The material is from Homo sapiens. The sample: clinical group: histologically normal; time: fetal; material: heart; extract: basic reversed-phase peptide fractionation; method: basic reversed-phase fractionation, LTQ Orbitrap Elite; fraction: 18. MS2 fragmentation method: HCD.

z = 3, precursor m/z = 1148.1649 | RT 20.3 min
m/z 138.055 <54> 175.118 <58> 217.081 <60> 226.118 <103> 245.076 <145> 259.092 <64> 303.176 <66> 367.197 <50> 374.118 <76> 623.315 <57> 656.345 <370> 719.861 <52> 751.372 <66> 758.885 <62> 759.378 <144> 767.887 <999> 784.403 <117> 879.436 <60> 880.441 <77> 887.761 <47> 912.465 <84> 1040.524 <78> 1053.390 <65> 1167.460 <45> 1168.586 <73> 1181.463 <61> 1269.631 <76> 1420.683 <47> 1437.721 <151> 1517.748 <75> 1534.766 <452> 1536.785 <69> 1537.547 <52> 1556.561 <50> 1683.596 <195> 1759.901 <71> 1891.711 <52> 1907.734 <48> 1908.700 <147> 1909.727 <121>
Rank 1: DEEEGAGDEN[Deamidated]GHGEQQPQPPATQQQQPQQQR (prob. 65%) / DEEEGAGDENGHGEQQ[Deamidated]PQPPATQQQQPQQQR (prob. 10%) / DEEEGAGDENGHGEQ[Deamidated]QPQPPATQQQQPQQQR (prob. 10%)
The fragments leave the site open.
Peak identities, taking the likeliest candidate:
m/z 138.055 <54> [?] 175.118 <58> [y1] 217.081 <60> [a2] 226.118 <103> [internal QP] 245.076 <145> [b2] 259.092 <64> [internal EE] 303.176 <66> [y2] 367.197 <50> [internal PPAT] 374.118 <76> [b3] 623.315 <57> [internal PPATQQ] 656.345 <370> [y5] 719.861 <52> [?] 751.372 <66> [?] 758.885 <62> [y13-H2O 2+] 759.378 <144> [y13-NH3 2+] 767.887 <999> [y13 2+] 784.403 <117> [y6] 879.436 <60> [?] 880.441 <77> [y15 2+] 887.761 <47> [?] 912.465 <84> [y7] 1040.524 <78> [y8] 1053.390 <65> [?] 1167.460 <45> [?] 1168.586 <73> [y9] 1181.463 <61> [?] 1269.631 <76> [y10] 1420.683 <47> [y12-NH3] 1437.721 <151> [y12] 1517.748 <75> [y13-NH3] 1534.766 <452> [y13] 1536.785 <69> [?] 1537.547 <52> [b15-H2O] 1556.561 <50> [?] 1683.596 <195> [b16] 1759.901 <71> [y15] 1891.711 <52> [?] 1907.734 <48> [?] 1908.700 <147> [b18] 1909.727 <121> [?]